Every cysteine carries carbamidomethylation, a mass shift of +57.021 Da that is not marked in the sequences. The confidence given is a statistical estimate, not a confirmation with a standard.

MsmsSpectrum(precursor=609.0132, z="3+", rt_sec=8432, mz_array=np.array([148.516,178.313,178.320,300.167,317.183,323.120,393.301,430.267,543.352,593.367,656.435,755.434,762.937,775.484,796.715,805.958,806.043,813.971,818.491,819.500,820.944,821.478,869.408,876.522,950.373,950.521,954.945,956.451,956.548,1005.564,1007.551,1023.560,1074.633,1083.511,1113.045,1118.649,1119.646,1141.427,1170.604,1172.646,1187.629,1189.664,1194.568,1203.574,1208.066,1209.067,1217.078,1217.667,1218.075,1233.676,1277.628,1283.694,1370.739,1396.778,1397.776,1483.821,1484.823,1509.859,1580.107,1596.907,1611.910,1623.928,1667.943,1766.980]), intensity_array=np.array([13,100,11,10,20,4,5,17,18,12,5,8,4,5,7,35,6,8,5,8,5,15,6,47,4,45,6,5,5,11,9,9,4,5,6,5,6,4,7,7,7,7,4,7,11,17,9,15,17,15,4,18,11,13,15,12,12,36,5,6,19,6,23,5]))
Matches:
1) TPTLILYGELDHILAR | 99%
Molecular formula: C84H137N21O24
Precursor mass error: +1.8 ppm
Matched intensity: 59%
Bond coverage: 14 of 15
Taxon: Homo sapiens
Neutral mass: 1824.018 Da
Peaks accounted for: 317.183 -> c3, 430.267 -> c4, 543.352 -> c5, 593.367 -> z5, 656.435 -> c6, 755.434 -> z13^2, 805.958 -> z14^2, 813.971 -> y14^2, 818.491 -> c7-H, 819.500 -> c7, 821.478 -> z7, 876.522 -> c8, 950.521 -> z8, 1005.564 -> c9, 1007.551 -> z9, 1023.560 -> y9, 1118.649 -> c10, 1119.646 -> c10 isotope, 1170.604 -> z10, 1233.676 -> c11, 1283.694 -> z11, 1370.739 -> c12, 1396.778 -> z12, 1397.776 -> z12+H, 1483.821 -> c13, 1484.823 -> c13 isotope, 1509.859 -> z13, 1596.907 -> c14, 1611.910 -> z14+H, 1667.943 -> c15

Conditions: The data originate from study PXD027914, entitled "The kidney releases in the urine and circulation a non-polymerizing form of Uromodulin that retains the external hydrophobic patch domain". Derived from Homo sapiens. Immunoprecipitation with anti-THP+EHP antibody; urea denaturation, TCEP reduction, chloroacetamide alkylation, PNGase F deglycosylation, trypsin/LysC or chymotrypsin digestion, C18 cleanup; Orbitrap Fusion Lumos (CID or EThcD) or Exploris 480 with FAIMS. Sample conditions: method: Orbitrap Fusion Lumos, trypsin digest, EThcD. Digestion enzyme: trypsin. Fragmented by EThcD.